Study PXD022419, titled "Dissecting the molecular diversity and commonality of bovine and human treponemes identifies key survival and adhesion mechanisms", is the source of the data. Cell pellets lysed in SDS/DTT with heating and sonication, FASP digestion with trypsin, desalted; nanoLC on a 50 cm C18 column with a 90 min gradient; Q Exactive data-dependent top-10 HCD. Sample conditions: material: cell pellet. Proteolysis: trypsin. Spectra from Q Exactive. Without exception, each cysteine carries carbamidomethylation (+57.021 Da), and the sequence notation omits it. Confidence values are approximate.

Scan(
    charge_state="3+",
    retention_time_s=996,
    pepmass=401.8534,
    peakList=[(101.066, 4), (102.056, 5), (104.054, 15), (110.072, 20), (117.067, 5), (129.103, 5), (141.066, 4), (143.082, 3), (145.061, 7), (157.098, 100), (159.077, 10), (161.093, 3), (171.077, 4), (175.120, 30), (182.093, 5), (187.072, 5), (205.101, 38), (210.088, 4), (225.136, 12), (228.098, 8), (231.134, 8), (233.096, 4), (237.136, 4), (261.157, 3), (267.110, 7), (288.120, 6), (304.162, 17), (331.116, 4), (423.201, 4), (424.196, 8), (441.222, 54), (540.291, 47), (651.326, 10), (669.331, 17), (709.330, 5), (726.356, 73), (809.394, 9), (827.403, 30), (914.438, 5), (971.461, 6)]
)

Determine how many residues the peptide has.
The peptide is 11 residues long.

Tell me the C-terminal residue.
Arginine (R).

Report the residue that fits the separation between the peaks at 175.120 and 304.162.
Gap: 129.042 | Match: glutamate (E) | Residue mass: 129.043

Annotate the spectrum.
E immonium = 102.056; M immonium = 104.054; H immonium = 110.072; int. GS-CO = 117.067; int. TG-H2O = 141.066; int. GS = 145.061; int. TG = 159.077; y1 = 175.120; int. GE = 187.072; a2 = 205.101; b2 = 233.096; int. VH = 237.136; int. HE = 267.110; int. TGE = 288.120; y2 = 304.162; int. GEVH = 423.201; y3-NH3 = 424.196; y3 = 441.222; y4 = 540.291; y5-H2O = 651.326; y5 = 669.331; y6-NH3 = 709.330; y6 = 726.356; y7-H2O = 809.394; y7 = 827.403; y8 = 914.438; y9 = 971.461

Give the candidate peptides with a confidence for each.
#1 TMGSTGEVHER, 99%

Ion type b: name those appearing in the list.
b2.

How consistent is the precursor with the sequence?
A theoretical m/z of 401.8523 puts the error at +2.8 ppm.